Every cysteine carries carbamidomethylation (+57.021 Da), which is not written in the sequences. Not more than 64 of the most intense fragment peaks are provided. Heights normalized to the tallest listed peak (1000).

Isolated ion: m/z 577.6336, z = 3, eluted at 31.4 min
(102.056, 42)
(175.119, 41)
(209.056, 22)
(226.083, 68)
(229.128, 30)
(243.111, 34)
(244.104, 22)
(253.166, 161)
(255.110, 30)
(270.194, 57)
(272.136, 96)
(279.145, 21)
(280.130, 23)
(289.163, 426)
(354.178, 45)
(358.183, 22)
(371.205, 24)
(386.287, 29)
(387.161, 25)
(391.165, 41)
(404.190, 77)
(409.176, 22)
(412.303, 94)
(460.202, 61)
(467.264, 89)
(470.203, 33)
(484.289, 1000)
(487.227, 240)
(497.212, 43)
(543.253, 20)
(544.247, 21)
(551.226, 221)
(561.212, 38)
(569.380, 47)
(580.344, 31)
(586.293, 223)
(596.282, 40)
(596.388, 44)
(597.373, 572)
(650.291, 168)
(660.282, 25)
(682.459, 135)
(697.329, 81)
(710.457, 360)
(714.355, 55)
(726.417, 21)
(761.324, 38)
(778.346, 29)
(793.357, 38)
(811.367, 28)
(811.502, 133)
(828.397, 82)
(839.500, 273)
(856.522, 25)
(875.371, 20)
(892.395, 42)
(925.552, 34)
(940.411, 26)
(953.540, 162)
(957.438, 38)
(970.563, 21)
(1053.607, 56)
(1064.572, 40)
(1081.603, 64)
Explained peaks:
175.119,y1 +R
289.163,y2 +N
404.190,y3 +D
551.226,y4 +M(+15.99)
650.291,y5 +V
778.346,y6 +Q
892.395,y7 +N
270.194,b2 +IR
484.289,b4 +VD
597.373,b5 +I
710.457,b6 +L
839.500,b7 +E
953.540,b8 +N
1081.603,b9 +Q
272.136,y2-NH3
387.161,y3-NH3
487.227,y4-CH4SO
586.293,y5-CH4SO
714.355,y6-CH4SO
761.324,y6-NH3
828.397,y7-CH4SO
875.371,y7-NH3
957.438,y8-CH4SO
253.166,b2-NH3
467.264,b4-NH3
580.344,b5-NH3
1064.572,b9-NH3
569.380,a5
682.459,a6
811.502,a7
925.552,a8
1053.607,a9
243.111,internal NQ
371.205,internal RVD
102.056,imm E
ID: IRVDILENQVM(+15.99)DNR (firm, 99%)
PTMs: oxidation on M11
Bond coverage: 11 of 13
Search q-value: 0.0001
Order not fixed by the main ion series: I1-R2, V3-D4

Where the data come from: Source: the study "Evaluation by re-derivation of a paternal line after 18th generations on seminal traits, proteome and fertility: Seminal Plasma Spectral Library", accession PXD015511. Material from Oryctolagus cuniculus was analysed. The study asks whether 18 generations of selection for daily weight gain in a paternal rabbit line changed semen traits, the seminal plasma and sperm proteome, and fertility, by comparing two groups re-derived from vitrified embryos. These runs form a spectral library: a pool of seminal plasma from both groups, split into gel slices and run in data-dependent mode to support later SWATH quantification. Experimental condition: strain: paternal line R; material: seminal plasma; extract: 1D SDS-PAGE gel slices, in-gel trypsin digest. Proteins were subjected to digestion with trypsin. Spectrometer: TripleTOF 5600.